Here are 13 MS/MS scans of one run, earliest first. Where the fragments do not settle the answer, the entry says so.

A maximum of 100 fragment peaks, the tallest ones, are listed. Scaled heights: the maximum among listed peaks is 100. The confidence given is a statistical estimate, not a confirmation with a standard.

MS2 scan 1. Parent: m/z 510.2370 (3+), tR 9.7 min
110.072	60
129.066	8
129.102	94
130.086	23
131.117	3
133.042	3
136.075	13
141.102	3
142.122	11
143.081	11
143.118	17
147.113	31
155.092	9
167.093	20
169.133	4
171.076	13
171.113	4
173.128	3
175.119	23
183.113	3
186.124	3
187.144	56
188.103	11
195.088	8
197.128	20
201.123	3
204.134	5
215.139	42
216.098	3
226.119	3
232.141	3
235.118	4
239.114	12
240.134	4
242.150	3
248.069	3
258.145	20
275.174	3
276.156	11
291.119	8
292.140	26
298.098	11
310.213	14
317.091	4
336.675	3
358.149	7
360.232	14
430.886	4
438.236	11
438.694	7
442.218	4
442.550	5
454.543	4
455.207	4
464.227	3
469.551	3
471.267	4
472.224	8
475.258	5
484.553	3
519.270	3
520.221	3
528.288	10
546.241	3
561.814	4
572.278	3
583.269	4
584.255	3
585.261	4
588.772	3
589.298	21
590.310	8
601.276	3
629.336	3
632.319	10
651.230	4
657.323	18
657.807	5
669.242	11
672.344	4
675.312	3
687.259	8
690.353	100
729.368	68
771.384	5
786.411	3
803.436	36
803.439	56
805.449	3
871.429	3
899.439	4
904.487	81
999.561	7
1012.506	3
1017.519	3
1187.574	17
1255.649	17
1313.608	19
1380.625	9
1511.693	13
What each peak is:
  147.11 y1 +K
  275.17 y2 +Q
  438.24 y3 +Y
  632.32 y4 +H(cam)
  729.37 y5 +P
  588.77 y9^2
  1313.61 y10 +H
  472.22 y11^3 +T
  216.10 b2 +NT
  687.26 b6
  546.24 b9^2 +LPH(cam)
  129.10 y1-H2O
  130.09 y1-NH3
  258.15 y2-NH3
  669.24 b6-H2O
  188.10 a2
  455.21 internal-PH(cam)Y
  110.07 immonium H
  133.04 immonium C(cam)
  136.08 immonium Y
Peptide matches:
  NTHC(cam)SSLPH(cam)YQK | 75%

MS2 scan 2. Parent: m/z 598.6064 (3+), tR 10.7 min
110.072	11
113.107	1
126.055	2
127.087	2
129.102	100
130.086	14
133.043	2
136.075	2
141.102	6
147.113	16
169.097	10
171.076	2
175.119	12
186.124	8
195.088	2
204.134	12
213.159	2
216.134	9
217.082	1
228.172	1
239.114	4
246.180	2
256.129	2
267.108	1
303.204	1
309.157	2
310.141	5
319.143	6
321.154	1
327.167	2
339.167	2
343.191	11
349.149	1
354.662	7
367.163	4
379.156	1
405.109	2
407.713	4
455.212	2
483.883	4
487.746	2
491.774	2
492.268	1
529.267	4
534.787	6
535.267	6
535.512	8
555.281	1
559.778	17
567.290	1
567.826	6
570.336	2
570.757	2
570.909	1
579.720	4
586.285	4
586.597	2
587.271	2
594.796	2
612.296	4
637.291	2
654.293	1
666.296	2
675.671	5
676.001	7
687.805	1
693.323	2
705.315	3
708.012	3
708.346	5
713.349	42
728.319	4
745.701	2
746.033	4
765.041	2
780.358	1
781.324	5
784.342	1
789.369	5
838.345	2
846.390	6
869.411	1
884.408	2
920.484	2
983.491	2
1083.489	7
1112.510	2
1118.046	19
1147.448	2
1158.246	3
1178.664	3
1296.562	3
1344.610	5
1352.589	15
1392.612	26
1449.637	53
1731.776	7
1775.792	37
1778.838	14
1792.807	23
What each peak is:
  147.11 y1 +K
  246.18 y2 +V
  666.30 y5 +EC(cam)M
  781.32 y6 +D
  455.21 y7^2 +K
  1083.49 y9 +SS
  1352.59 y11 +PD(cam)
  1449.64 y12 +P
  483.88 y12^3
  789.37 y13^2 +K
  217.08 b2 +ES
  129.10 y1-H2O
  130.09 y1-NH3
  228.17 y2-H2O
  327.17 b3-H2O
  693.32 b6-H2O
  780.36 b7-H2O
  133.04 immonium C(cam)
Peptide matches:
  ESKPPD(cam)SSKDEC(cam)MVK | 70%

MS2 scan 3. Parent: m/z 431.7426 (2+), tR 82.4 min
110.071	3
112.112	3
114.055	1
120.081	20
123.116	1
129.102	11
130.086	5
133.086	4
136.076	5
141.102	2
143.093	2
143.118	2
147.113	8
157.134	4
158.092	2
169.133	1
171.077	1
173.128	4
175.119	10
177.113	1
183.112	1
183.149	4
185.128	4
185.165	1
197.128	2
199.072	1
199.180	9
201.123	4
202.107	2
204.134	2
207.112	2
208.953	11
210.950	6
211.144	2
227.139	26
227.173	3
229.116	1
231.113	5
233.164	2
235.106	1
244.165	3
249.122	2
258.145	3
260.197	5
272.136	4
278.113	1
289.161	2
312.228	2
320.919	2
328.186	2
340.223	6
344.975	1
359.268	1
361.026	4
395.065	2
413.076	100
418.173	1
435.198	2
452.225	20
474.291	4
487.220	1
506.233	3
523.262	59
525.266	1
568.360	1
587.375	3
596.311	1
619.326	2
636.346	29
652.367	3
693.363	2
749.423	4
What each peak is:
  175.12 y1 +R
  289.16 y2 +N
  523.26 y4 +FS
  636.35 y5 +L
  749.42 y6 +I
  114.06 b1 +(+26)-S
  227.14 b2 +I
  340.22 b3 +L
  158.09 y1-NH3
  272.14 y2-NH3
  506.23 y4-NH3
  312.23 a3
  120.08 immonium F
Peptide matches:
  (+26)-SILFSNR | 85%

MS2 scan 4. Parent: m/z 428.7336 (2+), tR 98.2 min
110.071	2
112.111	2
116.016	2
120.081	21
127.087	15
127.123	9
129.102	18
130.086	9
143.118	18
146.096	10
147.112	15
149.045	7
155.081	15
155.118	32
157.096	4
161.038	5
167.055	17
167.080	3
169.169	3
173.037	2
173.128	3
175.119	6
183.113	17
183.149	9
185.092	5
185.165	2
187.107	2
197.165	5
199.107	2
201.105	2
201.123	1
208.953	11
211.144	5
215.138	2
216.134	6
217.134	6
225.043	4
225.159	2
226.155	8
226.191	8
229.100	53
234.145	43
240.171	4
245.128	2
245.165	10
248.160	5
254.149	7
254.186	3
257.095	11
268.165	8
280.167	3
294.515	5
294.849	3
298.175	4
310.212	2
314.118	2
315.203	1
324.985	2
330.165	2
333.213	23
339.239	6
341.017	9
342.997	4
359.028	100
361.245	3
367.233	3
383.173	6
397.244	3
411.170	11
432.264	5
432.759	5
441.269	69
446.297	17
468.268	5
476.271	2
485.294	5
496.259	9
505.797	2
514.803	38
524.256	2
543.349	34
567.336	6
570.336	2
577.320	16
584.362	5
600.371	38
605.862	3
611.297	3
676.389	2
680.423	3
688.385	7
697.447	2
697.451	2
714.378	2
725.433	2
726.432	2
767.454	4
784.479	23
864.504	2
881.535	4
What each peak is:
  147.11 y1 +K
  234.15 y2 +S
  333.21 y3 +V
  446.30 y4 +L
  543.35 y5 +P
  600.37 y6 +G
  257.10 b2 +C(pyrocam)L
  314.12 b3 +G
  411.17 b4 +P
  524.26 b5 +L
  129.10 y1-H2O
  130.09 y1-NH3
  216.13 y2-H2O
  315.20 y3-H2O
  215.14 y4-NH3^2
  116.02 a1
  229.10 a2
  383.17 a4
  496.26 a5
  268.17 internal-LGP
  310.21 internal-PLV
  367.23 internal-GPLV
  397.24 internal-PLVS
Peptide matches:
  C(pyrocam)LGPLVSK | 75%

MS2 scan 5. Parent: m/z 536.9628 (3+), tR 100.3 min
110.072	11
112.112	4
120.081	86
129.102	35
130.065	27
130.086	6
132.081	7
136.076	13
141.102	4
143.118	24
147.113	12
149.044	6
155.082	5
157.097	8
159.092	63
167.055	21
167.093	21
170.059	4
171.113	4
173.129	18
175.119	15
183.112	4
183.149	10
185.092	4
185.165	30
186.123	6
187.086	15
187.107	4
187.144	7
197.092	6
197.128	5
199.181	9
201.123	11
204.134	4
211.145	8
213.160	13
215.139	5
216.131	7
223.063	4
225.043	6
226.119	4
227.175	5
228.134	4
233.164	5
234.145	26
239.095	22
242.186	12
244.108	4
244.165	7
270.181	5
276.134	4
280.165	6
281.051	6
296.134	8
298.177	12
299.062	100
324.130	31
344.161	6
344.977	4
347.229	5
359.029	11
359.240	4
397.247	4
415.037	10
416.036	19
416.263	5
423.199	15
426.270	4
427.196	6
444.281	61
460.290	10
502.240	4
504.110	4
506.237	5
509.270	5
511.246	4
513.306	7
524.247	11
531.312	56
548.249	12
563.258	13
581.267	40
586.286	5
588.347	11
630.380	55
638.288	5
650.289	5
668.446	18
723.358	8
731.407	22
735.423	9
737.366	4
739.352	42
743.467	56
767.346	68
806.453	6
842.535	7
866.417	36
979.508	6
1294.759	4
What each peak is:
  147.11 y1 +K
  234.15 y2 +S
  347.23 y3 +L
  444.28 y4 +P
  531.31 y5 +S
  630.38 y6 +V
  743.47 y7 +L
  842.54 y8 +V
  324.13 b2 +(cam)-HE
  423.20 b3 +V
  524.25 b4 +T
  581.27 b5 +G
  767.35 b6 +W
  866.42 b7 +V
  979.51 b8 +L
  129.10 y1-H2O
  130.09 y1-NH3
  216.13 y2-H2O
  426.27 y4-H2O
  513.31 y5-H2O
  506.24 b4-H2O
  563.26 b5-H2O
  167.09 a1
  296.13 a2
  739.35 a6
  157.10 internal-SP-CO
  173.13 internal-VT-CO
  183.11 internal-VT-H2O
  183.15 internal-PL-CO
  185.09 internal-SP
  185.17 internal-VL-CO
  187.11 internal-VS
  201.12 internal-VT
  211.15 internal-PL
  213.16 internal-VL
  244.11 internal-GW
  280.17 internal-SPL-H2O
  298.18 internal-SPL
  397.25 internal-LVSP
  110.07 immonium H
  159.09 immonium W
Peptide matches:
  (cam)-HEVTGWVLVSPLSK | 50%
  H(cam)EVTGWVLVSPLSK | 20%

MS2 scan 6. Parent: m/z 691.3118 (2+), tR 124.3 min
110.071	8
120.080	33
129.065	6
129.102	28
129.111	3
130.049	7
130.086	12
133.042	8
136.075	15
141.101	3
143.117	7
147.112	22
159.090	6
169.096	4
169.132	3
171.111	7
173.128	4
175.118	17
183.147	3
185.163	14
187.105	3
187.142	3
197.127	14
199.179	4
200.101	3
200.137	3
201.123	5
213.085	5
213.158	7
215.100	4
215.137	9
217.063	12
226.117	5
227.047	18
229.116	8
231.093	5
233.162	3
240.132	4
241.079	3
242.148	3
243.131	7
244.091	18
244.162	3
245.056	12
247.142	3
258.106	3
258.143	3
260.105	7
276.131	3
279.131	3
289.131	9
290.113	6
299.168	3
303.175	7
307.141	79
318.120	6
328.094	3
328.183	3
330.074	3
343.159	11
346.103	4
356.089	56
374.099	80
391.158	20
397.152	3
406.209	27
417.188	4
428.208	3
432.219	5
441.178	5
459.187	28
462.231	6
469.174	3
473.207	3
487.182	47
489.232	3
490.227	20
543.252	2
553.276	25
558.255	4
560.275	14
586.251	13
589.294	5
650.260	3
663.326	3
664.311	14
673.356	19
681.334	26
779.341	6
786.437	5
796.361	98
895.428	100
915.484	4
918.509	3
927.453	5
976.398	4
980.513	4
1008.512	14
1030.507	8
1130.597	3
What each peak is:
  147.11 y1 +K
  307.14 y2 +C(cam)
  406.21 y3 +V
  553.28 y4 +F
  681.33 y5 +Q
  796.36 y6 +D
  895.43 y7 +V
  1008.51 y8 +I
  245.06 b2 +C(pyrocam)T
  374.10 b3 +E
  487.18 b4 +I
  586.25 b5 +V
  976.40 b8 +DQF
  129.10 y1-H2O
  130.09 y1-NH3
  289.13 y2-H2O
  290.11 y2-NH3
  664.31 y5-NH3
  779.34 y6-NH3
  560.28 y9-H2O^2
  227.05 b2-H2O
  356.09 b3-H2O
  469.17 b4-H2O
  217.06 a2
  346.10 a3
  459.19 a4
  558.26 a5
  185.16 internal-IV-CO
  187.11 internal-VD-CO
  213.16 internal-IV
  215.10 internal-VD
  215.14 internal-EI-CO
  243.13 internal-EI
  244.09 internal-DQ
  247.14 internal-FV
  260.11 internal-VC(cam)
  276.13 internal-QF
  328.18 internal-IVD
  343.16 internal-VDQ
  391.16 internal-DQF
  490.23 internal-VDQF
  120.08 immonium F
  133.04 immonium C(cam)
Peptide matches:
  C(pyrocam)TEIVDQFVC(cam)K | 75%

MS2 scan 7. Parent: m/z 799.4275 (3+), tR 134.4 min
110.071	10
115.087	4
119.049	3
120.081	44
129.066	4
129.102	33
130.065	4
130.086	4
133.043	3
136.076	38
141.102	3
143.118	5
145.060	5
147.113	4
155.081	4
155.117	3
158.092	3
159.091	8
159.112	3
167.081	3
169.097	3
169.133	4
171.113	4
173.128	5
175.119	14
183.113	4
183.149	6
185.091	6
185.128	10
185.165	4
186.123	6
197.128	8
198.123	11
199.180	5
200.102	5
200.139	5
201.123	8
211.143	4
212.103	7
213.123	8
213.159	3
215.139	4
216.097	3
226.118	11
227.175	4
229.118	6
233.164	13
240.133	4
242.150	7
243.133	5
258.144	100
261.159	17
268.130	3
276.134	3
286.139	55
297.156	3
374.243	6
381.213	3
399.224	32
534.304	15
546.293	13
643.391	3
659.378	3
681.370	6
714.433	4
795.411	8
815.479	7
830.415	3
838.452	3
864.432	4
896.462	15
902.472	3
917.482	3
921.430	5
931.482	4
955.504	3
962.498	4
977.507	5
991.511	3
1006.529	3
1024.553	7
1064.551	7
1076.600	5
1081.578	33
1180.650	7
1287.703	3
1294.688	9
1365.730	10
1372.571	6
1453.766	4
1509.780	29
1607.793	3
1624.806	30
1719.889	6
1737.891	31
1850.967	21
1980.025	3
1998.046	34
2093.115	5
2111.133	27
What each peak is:
  175.12 y1 +R
  534.30 y4 +PYV
  681.37 y5 +F
  795.41 y6 +N
  896.46 y7 +T
  1024.55 y8 +K
  1081.58 y9 +G
  1180.65 y10 +V
  1294.69 y11 +N
  1365.73 y12 +A
  1509.78 y14 +GS
  1624.81 y15 +D
  1737.89 y16 +L
  1850.97 y17 +L
  1998.05 y18 +F
  2111.13 y19 +I
  286.14 b2 +(cam)-DI
  399.22 b3 +I
  546.29 b4 +F
  659.38 b5 +L
  158.09 y1-NH3
  1064.55 y9-NH3
  1607.79 y15-NH3
  1719.89 y16-H2O
  917.48 y17-NH3^2
  1980.03 y18-H2O
  2093.12 y19-H2O
  268.13 b2-H2O
  381.21 b3-H2O
  145.06 a1
  258.14 a2
  186.12 internal-GK
  199.18 internal-II-CO
  201.12 internal-LD-CO
  216.10 internal-TN
  227.18 internal-II
  229.12 internal-LD
  233.16 internal-IF-CO
  261.16 internal-IF
  374.24 internal-IIF
  120.08 immonium F
  136.08 immonium Y
Peptide matches:
  (cam)-DIIFLLDGSANVGKTNFPYVR | 65%
  D(cam)IIFLLDGSANVGKTNFPYVR | 5%

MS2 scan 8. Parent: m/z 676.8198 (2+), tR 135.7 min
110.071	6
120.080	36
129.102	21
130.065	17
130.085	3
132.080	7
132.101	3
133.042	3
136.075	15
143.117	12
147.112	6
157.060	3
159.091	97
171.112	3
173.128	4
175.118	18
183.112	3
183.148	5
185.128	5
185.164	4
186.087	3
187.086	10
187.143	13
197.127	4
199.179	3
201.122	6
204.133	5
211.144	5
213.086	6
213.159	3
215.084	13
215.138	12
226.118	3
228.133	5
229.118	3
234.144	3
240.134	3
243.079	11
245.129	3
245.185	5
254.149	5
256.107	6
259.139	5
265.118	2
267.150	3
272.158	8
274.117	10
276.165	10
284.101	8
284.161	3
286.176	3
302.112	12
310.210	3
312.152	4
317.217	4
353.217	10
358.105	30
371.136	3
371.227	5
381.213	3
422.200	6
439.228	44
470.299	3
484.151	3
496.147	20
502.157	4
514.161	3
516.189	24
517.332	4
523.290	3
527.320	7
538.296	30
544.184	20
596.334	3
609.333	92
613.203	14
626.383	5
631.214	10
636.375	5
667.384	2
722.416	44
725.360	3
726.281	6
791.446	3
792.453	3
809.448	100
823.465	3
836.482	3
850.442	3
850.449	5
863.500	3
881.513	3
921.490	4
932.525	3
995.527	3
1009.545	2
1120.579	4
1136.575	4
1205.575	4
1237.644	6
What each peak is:
  175.12 y1 +R
  276.17 y2 +T
  439.23 y3 +Y
  538.30 y4 +V
  609.33 y5 +A
  722.42 y6 +I
  809.45 y7 +S
  995.53 y8 +W
  243.08 b2 +C(pyrocam)V
  358.11 b3 +D
  544.18 b4 +W
  631.21 b5 +S
  259.14 y2-NH3
  422.20 y3-NH3
  613.20 b5-H2O
  215.08 a2
  516.19 a4
  143.12 internal-AV-CO
  171.11 internal-AV
  173.13 internal-SI-CO
  183.11 internal-SI-H2O
  185.13 internal-IA
  201.12 internal-SI
  254.15 internal-SIA-H2O
  256.11 internal-WS-H2O
  265.12 internal-YT
  272.16 internal-SIA
  274.12 internal-WS
  302.11 internal-DW
  371.23 internal-SIAV
  136.08 immonium Y
  159.09 immonium W
Peptide matches:
  C(pyrocam)VDWSIAVYTR | 75%

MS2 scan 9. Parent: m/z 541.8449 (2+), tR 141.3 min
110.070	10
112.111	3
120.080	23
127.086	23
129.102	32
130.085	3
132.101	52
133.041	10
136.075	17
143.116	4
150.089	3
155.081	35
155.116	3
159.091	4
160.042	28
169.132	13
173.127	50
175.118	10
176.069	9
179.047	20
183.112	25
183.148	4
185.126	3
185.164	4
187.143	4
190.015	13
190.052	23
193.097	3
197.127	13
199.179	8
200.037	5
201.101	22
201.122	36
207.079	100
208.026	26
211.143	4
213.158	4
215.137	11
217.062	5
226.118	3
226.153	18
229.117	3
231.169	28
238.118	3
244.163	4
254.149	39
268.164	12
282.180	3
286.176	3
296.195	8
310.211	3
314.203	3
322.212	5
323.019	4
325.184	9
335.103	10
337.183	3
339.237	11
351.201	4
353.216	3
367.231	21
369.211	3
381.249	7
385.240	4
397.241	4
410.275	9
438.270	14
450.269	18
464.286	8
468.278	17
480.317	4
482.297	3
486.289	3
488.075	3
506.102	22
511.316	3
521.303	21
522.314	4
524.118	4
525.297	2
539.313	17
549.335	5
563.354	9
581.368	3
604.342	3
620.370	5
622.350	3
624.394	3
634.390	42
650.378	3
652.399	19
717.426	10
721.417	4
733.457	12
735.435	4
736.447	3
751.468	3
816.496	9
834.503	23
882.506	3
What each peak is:
  132.10 y1 +L
  231.17 y2 +V
  155.08 b2 +GP
  254.15 b3 +V
  367.23 b4 +I
  438.27 b5 +A
  539.31 b6 +T
  652.40 b7 +I
  751.47 b8 +V
  213.16 y2-H2O
  314.20 y3-H2O
  521.30 b6-H2O
  634.39 b7-H2O
  733.46 b8-H2O
  834.50 b9-H2O
  127.09 a2
  226.15 a3
  339.24 a4
  410.28 a5
  268.16 internal-IAT-H2O
  286.18 internal-IAT
  310.21 internal-PVI
  381.25 internal-PVIA
  385.24 internal-VIAT
  482.30 internal-PVIAT
Peptide matches:
  GPVIATIVTVL | 99%

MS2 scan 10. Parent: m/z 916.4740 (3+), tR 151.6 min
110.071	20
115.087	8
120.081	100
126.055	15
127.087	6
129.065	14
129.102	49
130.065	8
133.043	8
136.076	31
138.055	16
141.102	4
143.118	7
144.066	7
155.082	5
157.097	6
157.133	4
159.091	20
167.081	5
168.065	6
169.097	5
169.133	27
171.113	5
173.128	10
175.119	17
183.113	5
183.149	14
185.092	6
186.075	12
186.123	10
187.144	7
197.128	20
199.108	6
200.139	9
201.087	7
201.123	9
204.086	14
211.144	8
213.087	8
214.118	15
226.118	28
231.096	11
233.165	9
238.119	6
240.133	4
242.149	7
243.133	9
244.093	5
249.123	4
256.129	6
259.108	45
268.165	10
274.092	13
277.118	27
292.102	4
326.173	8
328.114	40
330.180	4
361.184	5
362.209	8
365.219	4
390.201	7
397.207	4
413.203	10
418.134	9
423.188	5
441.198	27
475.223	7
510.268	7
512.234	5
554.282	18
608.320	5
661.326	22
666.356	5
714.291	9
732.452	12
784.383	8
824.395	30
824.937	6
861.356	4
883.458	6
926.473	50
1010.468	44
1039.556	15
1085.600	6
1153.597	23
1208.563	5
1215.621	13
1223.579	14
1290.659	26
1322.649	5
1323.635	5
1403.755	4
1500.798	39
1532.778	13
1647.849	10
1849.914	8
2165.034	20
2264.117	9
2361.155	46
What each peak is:
  175.12 y1 +R
  361.18 y3 +GE
  475.22 y4 +N
  238.12 y4^2
  661.33 y6 +SV
  824.40 y7 +Y
  1010.47 y8 +W
  1223.58 y10 +NV
  1322.65 y11 +V
  1532.78 y13 +PI
  213.09 b2 +(+26)-EG
  328.11 b3 +D
  441.20 b4 +L
  554.28 b5 +L
  1215.62 b11
  608.32 b11^2
  423.19 b4-H2O
  784.38 b7-H2O
  883.46 b8-H2O
  185.09 a2
  413.20 a4
  326.17 internal-DPI
  362.21 internal-LFT
  120.08 immonium F
  136.08 immonium Y
  159.09 immonium W
Peptide matches:
  (+26)-EGDLLFTVAKDPIVNVWYSVNGER | 90%

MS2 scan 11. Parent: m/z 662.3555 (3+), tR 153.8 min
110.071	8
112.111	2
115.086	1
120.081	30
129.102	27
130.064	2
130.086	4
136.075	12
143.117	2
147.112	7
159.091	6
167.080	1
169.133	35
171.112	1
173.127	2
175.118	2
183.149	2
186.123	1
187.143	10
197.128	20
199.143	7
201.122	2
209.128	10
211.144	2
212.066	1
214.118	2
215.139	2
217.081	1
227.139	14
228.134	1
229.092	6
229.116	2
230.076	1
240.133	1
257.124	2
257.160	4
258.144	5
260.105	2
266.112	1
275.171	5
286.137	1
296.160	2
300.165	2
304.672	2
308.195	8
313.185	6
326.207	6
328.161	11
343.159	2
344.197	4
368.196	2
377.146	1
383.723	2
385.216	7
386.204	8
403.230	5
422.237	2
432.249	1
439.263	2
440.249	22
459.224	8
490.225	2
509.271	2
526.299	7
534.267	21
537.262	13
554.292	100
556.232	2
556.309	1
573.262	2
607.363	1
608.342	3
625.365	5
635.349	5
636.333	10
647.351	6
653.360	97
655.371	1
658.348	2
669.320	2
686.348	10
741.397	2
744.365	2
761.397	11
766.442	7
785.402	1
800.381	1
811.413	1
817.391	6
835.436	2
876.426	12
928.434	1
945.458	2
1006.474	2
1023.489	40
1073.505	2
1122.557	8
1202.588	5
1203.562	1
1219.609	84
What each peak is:
  147.11 y1 +K
  275.17 y2 +Q
  403.23 y3 +Q
  534.27 y4 +M
  647.35 y5 +L
  761.40 y6 +N
  876.43 y7 +D
  1023.49 y8 +F
  1122.56 y9 +V
  1219.61 y10 +P
  227.14 b2 +(+26)-IS
  326.21 b3 +V
  440.25 b4 +N
  554.29 b5 +N
  653.36 b6 +V
  766.44 b7 +L
  129.10 y1-H2O
  130.09 y1-NH3
  257.16 y2-H2O
  258.14 y2-NH3
  385.22 y3-H2O
  386.20 y3-NH3
  744.37 y6-NH3
  1202.59 y10-NH3
  209.13 b2-H2O
  308.20 b3-H2O
  422.24 b4-H2O
  537.26 b5-NH3
  635.35 b6-H2O
  636.33 b6-NH3
  112.11 a1
  199.14 a2
  526.30 a5
  625.37 a6
  169.13 internal-PV-CO
  183.15 internal-LP-CO
  186.12 internal-VN-CO
  197.13 internal-PV
  211.14 internal-LP
  214.12 internal-VN
  228.13 internal-NL
  229.09 internal-NN
  230.08 internal-DN
  257.12 internal-QQ
  260.11 internal-MQ
  328.16 internal-VNN
  343.16 internal-DNL
  344.20 internal-PVF
  377.15 internal-FDN
  459.22 internal-PVFD
  490.23 internal-FDNL
  573.26 internal-PVFDN
  686.35 internal-PVFDNL
  120.08 immonium F
Peptide matches:
  (+26)-ISVNNVLPVFDNLMQQK | 80%

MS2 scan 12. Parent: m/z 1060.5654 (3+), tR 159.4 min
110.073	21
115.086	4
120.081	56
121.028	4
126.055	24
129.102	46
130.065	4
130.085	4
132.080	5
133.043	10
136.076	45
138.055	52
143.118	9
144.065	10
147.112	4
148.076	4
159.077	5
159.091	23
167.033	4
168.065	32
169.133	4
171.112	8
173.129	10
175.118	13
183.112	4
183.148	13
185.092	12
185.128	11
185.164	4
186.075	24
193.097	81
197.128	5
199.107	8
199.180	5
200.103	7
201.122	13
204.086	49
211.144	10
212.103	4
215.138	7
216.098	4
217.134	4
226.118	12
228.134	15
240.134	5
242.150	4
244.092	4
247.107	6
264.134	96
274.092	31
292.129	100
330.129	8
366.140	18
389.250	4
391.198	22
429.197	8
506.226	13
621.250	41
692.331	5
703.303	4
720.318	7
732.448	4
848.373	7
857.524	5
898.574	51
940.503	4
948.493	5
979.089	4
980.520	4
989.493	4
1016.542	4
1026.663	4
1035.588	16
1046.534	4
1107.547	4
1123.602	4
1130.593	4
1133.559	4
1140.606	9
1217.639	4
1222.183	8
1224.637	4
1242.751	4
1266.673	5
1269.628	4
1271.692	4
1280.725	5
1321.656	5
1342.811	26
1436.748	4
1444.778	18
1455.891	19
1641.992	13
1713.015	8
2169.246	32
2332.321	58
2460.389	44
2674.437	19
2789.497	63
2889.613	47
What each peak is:
  175.12 y1 +R
  389.25 y3 +TL
  898.57 y8
  1026.66 y9 +K
  1342.81 y12 +TSQ
  1455.89 y13 +L
  1641.99 y15 +SV
  1713.02 y16 +A
  1035.59 y19^2 +DEI
  2169.25 y20 +V
  2332.32 y21 +Y
  2460.39 y22 +Q
  2674.44 y24 +DV
  2789.50 y25 +D
  1444.78 y26^2 +V
  292.13 b2 +(cam)-YA
  391.20 b3 +V
  506.23 b4 +D
  621.25 b5 +D
  720.32 b6 +V
  848.37 b7 +Q
  1222.18 y22-NH3^2
  1271.69 y23-NH3^2
  193.10 a1
  264.13 a2
  143.12 internal-AV-CO
  159.08 internal-AS
  171.11 internal-AV
  185.09 internal-PS
  185.13 internal-IA
  197.13 internal-LT-H2O
  215.14 internal-LT
  216.10 internal-SQ
  228.13 internal-VQ
  330.13 internal-VDD
  429.20 internal-VDDV
  136.08 immonium Y
Peptide matches:
  (cam)-YAVDDVQYVDEIASVLTSQKPSVLLTLR | 75%

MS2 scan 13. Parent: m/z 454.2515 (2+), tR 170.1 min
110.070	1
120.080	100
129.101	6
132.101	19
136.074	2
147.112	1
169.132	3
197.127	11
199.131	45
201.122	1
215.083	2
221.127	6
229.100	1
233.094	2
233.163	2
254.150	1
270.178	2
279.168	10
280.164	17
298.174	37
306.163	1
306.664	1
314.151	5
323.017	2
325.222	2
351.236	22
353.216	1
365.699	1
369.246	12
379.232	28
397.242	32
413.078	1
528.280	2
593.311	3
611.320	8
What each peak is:
  132.10 y1 +L
  279.17 y2 +F
  197.13 b2 +(+26)-IG
  298.17 b3 +T
  397.24 b4 +V
  528.28 b5 +M
  280.16 b3-H2O
  379.23 b4-H2O
  611.32 b6-H2O
  169.13 a2
  270.18 a3
  369.25 a4
  201.12 internal-TV
  215.08 internal-MT-H2O
  233.09 internal-MT
  120.08 immonium F
Peptide matches:
  (+26)-IGTVMTFL | 90%

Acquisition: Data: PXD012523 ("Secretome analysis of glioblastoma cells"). Sample from Homo sapiens. Conditions of this sample: strain: LN308 glioblastoma cell line; material: conditioned medium (secretome); medium: serum-free DMEM; extract: ethanol-precipitated proteins, tryptic digest. Protease for the digest: trypsin. The measurements were made on Q Exactive.